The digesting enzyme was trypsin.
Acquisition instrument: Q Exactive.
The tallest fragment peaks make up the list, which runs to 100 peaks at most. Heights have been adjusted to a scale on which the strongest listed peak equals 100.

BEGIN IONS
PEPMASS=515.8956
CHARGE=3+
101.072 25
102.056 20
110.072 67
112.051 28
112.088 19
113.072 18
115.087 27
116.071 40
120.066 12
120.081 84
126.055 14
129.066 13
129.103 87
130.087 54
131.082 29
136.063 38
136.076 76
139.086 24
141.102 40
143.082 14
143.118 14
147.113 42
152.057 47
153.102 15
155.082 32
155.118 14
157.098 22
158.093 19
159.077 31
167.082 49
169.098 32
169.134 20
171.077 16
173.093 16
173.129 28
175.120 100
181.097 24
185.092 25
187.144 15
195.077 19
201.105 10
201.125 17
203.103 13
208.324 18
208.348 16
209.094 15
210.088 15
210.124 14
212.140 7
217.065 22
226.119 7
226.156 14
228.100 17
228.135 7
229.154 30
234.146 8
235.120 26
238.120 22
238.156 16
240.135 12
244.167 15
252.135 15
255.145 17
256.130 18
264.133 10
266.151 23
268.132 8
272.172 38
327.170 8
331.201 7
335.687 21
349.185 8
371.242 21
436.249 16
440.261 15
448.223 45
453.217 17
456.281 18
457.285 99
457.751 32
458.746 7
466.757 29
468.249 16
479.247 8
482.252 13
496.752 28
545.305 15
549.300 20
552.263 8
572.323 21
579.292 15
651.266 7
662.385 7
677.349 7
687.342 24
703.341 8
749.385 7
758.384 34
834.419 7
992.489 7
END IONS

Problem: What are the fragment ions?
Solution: 175.120 [y1+ +R]; 272.172 [y2+ +P]; 371.242 [y3+ +V]; 572.323 [y6+ +GSG]; 687.342 [y7+ +D]; 758.384 [y8+ +A]; 448.223 [y9++ +H]; 992.489 [y10+ +P]; 496.752 [y10++]; 159.077 [b2+ +AS]; 158.093 [y1-NH3+]; 255.145 [y2-NH3+]; 552.263 [y11-H2O++]; 228.100 [b3-H3PO4+]; 327.170 [b4-H3PO4+]; 131.082 [a2+]; 102.056 [imm E]; 110.072 [imm H]; 112.088 [imm R-NH3]

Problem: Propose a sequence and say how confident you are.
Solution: ASS[Phospho]VEPHADGSGVPR (85%) or AS[Phospho]SVEPHADGSGVPR (10%)

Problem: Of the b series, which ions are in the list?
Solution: b2.

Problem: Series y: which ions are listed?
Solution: y1, y2, y3, y6, y7, y8, y9 and y10.

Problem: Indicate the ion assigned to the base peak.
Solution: What appears at m/z 175.120 is y1+, namely the last residue (R), charge 1+.

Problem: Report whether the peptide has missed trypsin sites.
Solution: Missed sites: 0.